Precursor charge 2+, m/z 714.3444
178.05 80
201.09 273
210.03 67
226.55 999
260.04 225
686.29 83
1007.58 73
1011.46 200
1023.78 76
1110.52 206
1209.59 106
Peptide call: AFNESHPDIVVEA 0.90
Modifications: none; Neutral mass: 1426.674 Da; Peptide ends: one end was not made by the enzyme; Stretches of unproven order: A1-H6, P7-I9, E12-A13
Labelled peaks:
178.05 80 ?
201.09 273 y2-18
210.03 67 ?
226.55 999 ?
260.04 225 ?
686.29 83 b6
1007.58 73 ?
1011.46 200 b9
1023.78 76 ?
1110.52 206 b10
1209.59 106 b11

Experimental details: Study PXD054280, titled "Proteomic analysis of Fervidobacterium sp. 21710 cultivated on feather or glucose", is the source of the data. Sample details: organism: Fervidobacterium sp; strain: DSM 21710; genome: CP126500. The proteins underwent trypsin digestion. Tandem mass spectra were obtained on Orbitrap Exploris 480.